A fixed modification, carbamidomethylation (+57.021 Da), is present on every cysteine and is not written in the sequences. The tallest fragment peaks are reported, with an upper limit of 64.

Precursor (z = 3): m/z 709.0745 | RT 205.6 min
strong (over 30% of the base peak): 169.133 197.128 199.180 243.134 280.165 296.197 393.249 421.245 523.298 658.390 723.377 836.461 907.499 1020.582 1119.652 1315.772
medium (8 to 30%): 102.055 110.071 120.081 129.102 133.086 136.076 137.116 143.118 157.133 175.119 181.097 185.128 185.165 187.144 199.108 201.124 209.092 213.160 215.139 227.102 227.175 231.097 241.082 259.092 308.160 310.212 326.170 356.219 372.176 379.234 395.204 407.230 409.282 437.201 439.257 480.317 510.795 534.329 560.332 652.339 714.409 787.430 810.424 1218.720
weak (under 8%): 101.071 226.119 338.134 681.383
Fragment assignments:
102.055,a1
136.076,Imm-Y
157.133,internal LA-CO
169.133,internal PV-CO
175.119,y1
185.128,internal LA
185.165,internal VL-CO
197.128,internal PV
199.108,a2
199.180,internal LL-CO
209.092,b2-H2O
213.160,internal VL
215.139,internal LE-CO
227.102,b2
227.175,internal LL
231.097,internal EE-CO
241.082,internal EE-H2O
243.134,internal LE
259.092,internal EE
296.197,internal PVV
308.160,b3-H2O
310.212,internal PVL
326.170,b3
356.219,internal LLE
372.176,internal LEE
395.204,y3
409.282,internal PVVL
421.245,b4-H2O
439.257,b4
480.317,internal PVVLA
510.795,y9^2
523.298,y4
534.329,b5-H2O
560.332,y10^2
652.339,y5
658.390,y12^2
681.383,b6
723.377,y6
787.430,y14^2
810.424,b7
836.461,y7
907.499,y8
1020.582,y9
1119.652,y10
1315.772,y12
Shortlist: {"EPVLLEEPVVLALAEKYGR": "99%"}
PTMs: none; Explained intensity: 79%; Bond coverage: 15 of 18

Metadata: This sample is of Homo sapiens origin. Experimental condition: material: breast tumour tissue (FFPE) spiked with super-SILAC mix. Fragmentation mode: HCD.